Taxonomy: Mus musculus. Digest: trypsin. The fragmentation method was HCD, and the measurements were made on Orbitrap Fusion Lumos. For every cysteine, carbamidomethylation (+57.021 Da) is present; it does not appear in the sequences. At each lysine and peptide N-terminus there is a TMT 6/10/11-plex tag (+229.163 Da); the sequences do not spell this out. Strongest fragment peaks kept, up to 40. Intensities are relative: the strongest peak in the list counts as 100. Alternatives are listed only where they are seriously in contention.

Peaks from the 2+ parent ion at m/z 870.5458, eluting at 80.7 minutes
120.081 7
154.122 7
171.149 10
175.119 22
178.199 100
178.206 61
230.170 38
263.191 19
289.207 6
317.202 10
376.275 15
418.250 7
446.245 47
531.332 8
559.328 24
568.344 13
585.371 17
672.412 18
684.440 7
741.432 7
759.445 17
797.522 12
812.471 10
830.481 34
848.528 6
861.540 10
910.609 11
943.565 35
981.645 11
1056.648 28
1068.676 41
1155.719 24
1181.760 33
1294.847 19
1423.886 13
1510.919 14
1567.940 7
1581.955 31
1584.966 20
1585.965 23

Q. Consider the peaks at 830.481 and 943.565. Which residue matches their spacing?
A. The step is 113.084; leucine or isoleucine (L/I) has residue mass 113.084 and matches it.

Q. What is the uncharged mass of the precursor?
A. 1739.077 Da, i.e. (m/z − 1.00728) × 2.

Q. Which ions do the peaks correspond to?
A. {"175.119": "y1 +R", "585.371": "y5", "684.440": "y6 +V", "797.522": "y7 +L", "910.609": "y8 +I", "981.645": "y9 +A", "1068.676": "y10 +S", "1181.760": "y11 +L", "1294.847": "y12 +I", "1423.886": "y13 +E", "317.202": "b1 +S", "446.245": "b2 +E", "559.328": "b3 +I", "672.412": "b4 +L", "759.445": "b5 +S", "830.481": "b6 +A", "943.565": "b7 +I", "1056.648": "b8 +L", "1155.719": "b9 +V", "568.344": "y5-NH3", "741.432": "b5-H2O", "812.471": "b6-H2O", "289.207": "a1", "418.250": "a2", "531.332": "a3", "861.540": "p-H2O^2", "230.170": "whole tag"}

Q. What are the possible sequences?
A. SEILSAILVPLTVR
Confidence in the match: 0.99

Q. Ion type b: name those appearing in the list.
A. b1, b2, b3, b4, b5, b6, b7, b8 and b9.